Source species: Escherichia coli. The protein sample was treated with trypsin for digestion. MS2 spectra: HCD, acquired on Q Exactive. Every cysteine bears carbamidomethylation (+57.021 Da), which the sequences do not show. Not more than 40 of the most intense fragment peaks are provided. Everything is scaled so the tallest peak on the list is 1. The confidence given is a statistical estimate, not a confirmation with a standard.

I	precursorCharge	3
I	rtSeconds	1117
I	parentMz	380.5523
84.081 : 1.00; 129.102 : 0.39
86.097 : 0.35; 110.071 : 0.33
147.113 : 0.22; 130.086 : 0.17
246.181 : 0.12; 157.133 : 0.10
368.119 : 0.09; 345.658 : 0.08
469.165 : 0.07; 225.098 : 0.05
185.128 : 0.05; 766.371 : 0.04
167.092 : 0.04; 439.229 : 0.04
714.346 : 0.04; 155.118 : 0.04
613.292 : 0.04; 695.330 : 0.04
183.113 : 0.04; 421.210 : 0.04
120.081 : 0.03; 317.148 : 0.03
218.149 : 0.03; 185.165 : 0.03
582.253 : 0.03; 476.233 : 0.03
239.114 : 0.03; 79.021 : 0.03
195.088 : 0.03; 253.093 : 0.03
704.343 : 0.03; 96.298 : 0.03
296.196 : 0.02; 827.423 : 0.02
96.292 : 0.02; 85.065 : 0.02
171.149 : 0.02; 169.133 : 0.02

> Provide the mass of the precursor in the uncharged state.
First m/z − 1.00728, then × 3: 1138.635 Da.

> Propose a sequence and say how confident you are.
KALLTHDDVK
Probability correct: 0.99

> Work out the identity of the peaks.
147.113 (y1), 246.181 (y2), 476.233 (y4), 613.292 (y5), 714.346 (y6), 827.423 (y7), 129.102 (y1-H2O), 130.086 (y1-NH3), 183.113 (b2-NH3), 296.196 (b3-NH3), 368.119 (int. HDD), 469.165 (int. THDD), 84.081 (K-NH3 immonium), 86.097 (L/I immonium), 110.071 (H immonium)

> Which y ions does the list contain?
y1, y2, y4, y5, y6 and y7.

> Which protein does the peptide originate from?
Cytosine deaminase (codA, P25524), residues 93 to 102.

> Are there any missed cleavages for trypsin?
1 missed: after K1.